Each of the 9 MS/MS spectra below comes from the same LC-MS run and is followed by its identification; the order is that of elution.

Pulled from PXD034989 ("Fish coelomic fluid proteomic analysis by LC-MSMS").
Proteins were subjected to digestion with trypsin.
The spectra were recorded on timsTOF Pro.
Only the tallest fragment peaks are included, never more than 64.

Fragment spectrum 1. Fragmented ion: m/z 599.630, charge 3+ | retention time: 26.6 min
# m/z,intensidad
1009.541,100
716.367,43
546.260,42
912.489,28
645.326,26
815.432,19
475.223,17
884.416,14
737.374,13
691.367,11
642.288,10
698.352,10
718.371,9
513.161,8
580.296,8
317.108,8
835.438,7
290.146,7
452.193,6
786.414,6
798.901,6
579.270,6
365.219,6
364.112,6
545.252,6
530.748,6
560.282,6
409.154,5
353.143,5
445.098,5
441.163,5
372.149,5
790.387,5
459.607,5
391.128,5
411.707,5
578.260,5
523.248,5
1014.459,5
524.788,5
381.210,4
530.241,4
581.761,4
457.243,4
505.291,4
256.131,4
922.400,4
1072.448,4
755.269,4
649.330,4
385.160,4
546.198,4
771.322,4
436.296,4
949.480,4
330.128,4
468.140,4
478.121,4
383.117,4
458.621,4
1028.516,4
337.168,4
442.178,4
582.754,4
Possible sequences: {"NSDVEDKPPVAVAGQDR": "confident, 99%"}
Elemental formula: C74H121N23O29 | Share of listed intensity explained: 53%
Peak annotations: y2 = 290.15, b3 = 317.11, internal PPVA = 365.22, internal AGQD = 372.15, y4 = 475.22, y5 = 546.26, y6 = 645.33, y7-H2O = 698.35, y7 = 716.37, b7-NH3 = 771.32, y8 = 815.43, y9 = 912.49, y10 = 1009.54

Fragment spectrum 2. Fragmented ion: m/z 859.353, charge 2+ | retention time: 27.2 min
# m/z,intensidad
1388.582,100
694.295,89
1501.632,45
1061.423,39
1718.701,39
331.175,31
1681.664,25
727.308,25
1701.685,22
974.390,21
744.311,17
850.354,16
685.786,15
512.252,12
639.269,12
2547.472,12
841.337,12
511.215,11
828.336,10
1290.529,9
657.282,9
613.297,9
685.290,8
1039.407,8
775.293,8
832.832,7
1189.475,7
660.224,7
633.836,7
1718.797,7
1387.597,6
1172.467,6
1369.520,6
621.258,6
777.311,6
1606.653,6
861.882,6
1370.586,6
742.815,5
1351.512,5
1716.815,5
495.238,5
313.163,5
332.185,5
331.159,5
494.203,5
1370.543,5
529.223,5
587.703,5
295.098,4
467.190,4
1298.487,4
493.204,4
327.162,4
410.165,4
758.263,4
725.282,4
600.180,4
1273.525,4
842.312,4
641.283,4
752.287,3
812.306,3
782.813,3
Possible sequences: {"ESNPTQSDMDTYW(+15.99)K": "probable, 95%"}
Elemental formula: C72H104N18O29S | Share of listed intensity explained: 51%
Peak annotations: y2-H2O = 331.18, b4-H2O = 410.17, internal TYW(+15.99) = 467.19, b5-H2O = 511.22, y3 = 512.25, b5 = 529.22, y4 = 613.30, b6-H2O = 639.27, b6 = 657.28, y11-H2O++ = 685.29, y11-NH3++ = 685.79, y11++ = 694.30, b7 = 744.31, b8-H2O = 841.34, b8-NH3 = 842.31, parent-H2O++ = 850.35, y7 = 974.39, y8 = 1061.42, y9-NH3 = 1172.47, y9 = 1189.48, y10 = 1290.53, b12-H2O = 1351.51, b12 = 1369.52, y11-NH3 = 1370.54, y11 = 1387.60, y12 = 1501.63

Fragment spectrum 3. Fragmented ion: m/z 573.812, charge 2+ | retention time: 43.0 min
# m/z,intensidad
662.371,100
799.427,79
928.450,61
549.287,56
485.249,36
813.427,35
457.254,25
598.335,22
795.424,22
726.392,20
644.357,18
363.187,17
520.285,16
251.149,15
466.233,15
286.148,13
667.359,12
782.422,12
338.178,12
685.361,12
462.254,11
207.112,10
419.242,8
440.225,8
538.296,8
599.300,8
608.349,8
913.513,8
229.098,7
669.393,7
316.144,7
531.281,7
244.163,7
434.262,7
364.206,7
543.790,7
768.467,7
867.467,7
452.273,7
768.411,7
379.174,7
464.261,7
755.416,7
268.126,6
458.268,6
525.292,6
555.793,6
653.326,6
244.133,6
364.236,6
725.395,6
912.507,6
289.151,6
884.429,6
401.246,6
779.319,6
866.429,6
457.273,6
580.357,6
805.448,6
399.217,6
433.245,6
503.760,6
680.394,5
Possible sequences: {"SFLHISVTDK": "confident, 99%"}
Elemental formula: C52H83N13O16 | Share of listed intensity explained: 49%
Peak annotations: a2 = 207.11, internal LH = 251.15, y3 = 363.19, internal LHI = 364.24, a4 = 457.25, y4 = 462.25, b4 = 485.25, y5-H2O = 531.28, y5 = 549.29, b5 = 598.34, y6-H2O = 644.36, y6 = 662.37, b6-H2O = 667.36, b6 = 685.36, y7 = 799.43, b8-H2O = 867.47, y8 = 912.51

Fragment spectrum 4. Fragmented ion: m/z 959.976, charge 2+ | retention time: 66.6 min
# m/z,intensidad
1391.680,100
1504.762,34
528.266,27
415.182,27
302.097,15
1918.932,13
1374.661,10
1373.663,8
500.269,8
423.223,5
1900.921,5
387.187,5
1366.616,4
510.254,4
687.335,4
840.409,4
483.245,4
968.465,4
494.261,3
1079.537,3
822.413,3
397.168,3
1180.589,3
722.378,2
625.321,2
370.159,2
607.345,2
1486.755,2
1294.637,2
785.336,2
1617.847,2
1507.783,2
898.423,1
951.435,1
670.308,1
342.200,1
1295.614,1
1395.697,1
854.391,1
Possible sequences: {"DGEILPNTQQTDLAFEK": "confident, 99%"}
Elemental formula: C83H131N21O31 | Share of listed intensity explained: 91%
Peak annotations: b3 = 302.10, a4 = 387.19, b4-H2O = 397.17, b4 = 415.18, y3 = 423.22, y4 = 494.26, a5 = 500.27, b5-H2O = 510.25, b5 = 528.27, y5 = 607.35, b6 = 625.32, y12-H2O++ = 687.34, y6 = 722.38, b8 = 840.41, b9-NH3 = 951.44, b9 = 968.47, y9 = 1079.54, y10 = 1180.59, y11 = 1294.64, y12-H2O = 1373.66, y12-NH3 = 1374.66, y12 = 1391.68, y13-H2O = 1486.76, y13 = 1504.76, y14 = 1617.85, parent = 1918.93

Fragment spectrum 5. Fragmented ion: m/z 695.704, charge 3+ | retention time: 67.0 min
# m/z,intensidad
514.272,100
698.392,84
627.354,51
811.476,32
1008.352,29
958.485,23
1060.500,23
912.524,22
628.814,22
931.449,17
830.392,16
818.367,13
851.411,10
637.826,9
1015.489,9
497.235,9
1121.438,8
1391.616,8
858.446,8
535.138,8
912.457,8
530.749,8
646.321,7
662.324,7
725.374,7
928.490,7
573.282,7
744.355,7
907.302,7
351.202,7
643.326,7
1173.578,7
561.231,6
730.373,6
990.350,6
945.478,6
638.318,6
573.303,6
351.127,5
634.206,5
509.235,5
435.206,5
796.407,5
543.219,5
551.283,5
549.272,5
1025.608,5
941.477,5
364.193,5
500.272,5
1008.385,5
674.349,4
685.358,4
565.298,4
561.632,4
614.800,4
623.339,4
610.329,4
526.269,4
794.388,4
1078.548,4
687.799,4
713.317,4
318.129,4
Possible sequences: {"VMNSEKEIELTLALPNQR": "confident, 99%"}
Elemental formula: C89H153N25O30S | Share of listed intensity explained: 55%
Peak annotations: internal EKEI = 500.27, y4 = 514.27, b9++ = 530.75, b5-H2O = 543.22, b5 = 561.23, y5-NH3 = 610.33, y5 = 627.35, b11-H2O++ = 628.81, b12-H2O++ = 685.36, y6 = 698.39, y7 = 811.48, b7 = 818.37, y8 = 912.52, b8 = 931.45, y9 = 1025.61, b9 = 1060.50, b10 = 1173.58

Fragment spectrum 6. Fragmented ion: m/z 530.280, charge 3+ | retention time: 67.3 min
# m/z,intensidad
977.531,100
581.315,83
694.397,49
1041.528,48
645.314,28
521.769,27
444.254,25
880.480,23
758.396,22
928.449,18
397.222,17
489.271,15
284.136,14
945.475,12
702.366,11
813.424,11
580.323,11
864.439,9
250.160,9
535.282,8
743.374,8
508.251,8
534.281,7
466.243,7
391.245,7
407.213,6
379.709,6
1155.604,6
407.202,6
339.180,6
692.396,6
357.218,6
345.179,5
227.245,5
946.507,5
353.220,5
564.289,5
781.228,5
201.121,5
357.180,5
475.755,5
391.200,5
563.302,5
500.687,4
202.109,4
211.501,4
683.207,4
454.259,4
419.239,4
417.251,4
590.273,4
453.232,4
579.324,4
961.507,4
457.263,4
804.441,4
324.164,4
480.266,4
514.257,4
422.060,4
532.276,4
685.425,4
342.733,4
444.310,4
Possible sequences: {"ISAYLPWIHSVM(+15.99)R": "probable, 90%"}
Elemental formula: C74H113N19O18S | Share of listed intensity explained: 54%
Peak annotations: b2 = 201.12, y6++ = 379.71, y4-CH4SO = 444.25, y4 = 508.25, y5-CH4SO = 581.32, y5 = 645.31, y6-CH4SO = 694.40, y6 = 758.40, b7-H2O = 813.42, y7-CH4SO = 880.48, y8-CH4SO = 977.53, y8 = 1041.53

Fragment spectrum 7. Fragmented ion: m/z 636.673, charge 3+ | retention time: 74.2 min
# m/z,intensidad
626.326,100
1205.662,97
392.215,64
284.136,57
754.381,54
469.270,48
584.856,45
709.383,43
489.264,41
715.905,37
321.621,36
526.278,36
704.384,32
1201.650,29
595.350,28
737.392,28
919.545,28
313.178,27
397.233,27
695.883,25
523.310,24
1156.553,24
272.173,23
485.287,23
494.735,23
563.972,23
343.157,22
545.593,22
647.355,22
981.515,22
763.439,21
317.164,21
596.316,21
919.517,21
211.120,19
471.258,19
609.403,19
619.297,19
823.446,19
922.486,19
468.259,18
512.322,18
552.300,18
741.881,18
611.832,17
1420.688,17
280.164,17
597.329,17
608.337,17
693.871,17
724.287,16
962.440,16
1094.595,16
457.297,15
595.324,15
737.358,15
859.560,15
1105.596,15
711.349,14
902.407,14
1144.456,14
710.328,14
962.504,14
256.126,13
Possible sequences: {"AFPWLAQINIQHPSASK": "confident, 99%"}
Elemental formula: C89H134N24O23 | Share of listed intensity explained: 26%
Peak annotations: y4 = 392.22, internal PWLA = 468.26, y5-H2O = 471.26, y5 = 489.26, y15+++ = 563.97, internal PWLAQ = 596.32, y11++ = 611.83, y6 = 626.33, y12++ = 647.36, y7-NH3 = 737.36, y7 = 754.38, y9 = 981.52, y10 = 1094.60

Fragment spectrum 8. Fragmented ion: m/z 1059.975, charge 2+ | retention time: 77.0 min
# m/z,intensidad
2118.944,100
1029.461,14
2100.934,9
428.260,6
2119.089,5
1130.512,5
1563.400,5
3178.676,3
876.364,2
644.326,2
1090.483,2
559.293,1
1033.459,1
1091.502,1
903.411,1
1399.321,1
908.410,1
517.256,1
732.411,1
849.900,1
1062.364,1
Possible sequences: {"WMLNSEDLTPEDEMPVGR": "probable, 90%"}
Elemental formula: C90H139N23O32S2 | Share of listed intensity explained: 77%
Peak annotations: y4 = 428.26, y9 = 1029.46, b9 = 1090.48, y10 = 1130.51, parent = 2118.94

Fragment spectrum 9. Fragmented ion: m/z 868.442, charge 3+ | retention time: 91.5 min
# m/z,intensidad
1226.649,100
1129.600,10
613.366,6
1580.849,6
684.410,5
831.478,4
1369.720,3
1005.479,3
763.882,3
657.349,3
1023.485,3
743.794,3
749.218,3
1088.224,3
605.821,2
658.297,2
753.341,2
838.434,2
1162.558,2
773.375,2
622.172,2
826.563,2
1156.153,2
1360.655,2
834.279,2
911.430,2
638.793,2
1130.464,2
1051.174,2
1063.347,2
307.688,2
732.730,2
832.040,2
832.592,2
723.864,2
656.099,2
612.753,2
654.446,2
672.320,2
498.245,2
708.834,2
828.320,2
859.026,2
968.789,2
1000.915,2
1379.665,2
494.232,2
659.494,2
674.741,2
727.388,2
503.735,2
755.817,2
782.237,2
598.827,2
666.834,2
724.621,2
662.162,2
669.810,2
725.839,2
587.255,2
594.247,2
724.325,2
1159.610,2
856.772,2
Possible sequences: {"LLSGFMADTSPLGSPPNSFAPLVER": "probable, 90%"}
Elemental formula: C117H183N29O36S | Share of listed intensity explained: 57% | From protein: Alpha-2-macroglobulin-like (LOC109108327, A0A8C1N7A8)
Peak annotations: y5 = 613.37, y12++ = 657.35, y6 = 684.41, y7 = 831.48, b10-H2O = 1005.48, b10 = 1023.49, y10 = 1129.60, y11 = 1226.65, y15 = 1580.85